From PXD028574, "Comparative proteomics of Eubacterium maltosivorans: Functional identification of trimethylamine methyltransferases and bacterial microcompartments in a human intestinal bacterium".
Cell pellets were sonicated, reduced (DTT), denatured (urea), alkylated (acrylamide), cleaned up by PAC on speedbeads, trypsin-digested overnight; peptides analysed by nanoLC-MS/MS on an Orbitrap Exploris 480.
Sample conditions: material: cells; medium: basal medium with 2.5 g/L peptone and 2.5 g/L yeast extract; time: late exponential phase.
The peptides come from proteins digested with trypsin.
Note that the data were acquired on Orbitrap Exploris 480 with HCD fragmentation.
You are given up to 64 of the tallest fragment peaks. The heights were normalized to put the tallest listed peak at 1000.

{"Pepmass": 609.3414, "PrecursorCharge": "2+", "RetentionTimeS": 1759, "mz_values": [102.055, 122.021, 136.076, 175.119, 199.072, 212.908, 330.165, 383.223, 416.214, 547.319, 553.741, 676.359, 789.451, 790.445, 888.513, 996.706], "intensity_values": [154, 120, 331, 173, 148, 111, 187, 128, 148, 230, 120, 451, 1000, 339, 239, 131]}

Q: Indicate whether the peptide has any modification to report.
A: None to report.

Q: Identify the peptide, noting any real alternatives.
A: ESLVLEITGTR
How sure: 99%
Other contenders: none in contention

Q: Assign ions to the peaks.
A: 102.055 -> a1 | 175.119 -> y1 | 199.072 -> b2-H2O | 330.165 -> b3 | 547.319 -> y5 | 676.359 -> y6 | 789.451 -> y7 | 888.513 -> y8

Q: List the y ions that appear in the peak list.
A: y1, y5, y6, y7 and y8.

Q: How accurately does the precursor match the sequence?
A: The m/z calculates to 609.3404, so the error is +1.6 ppm.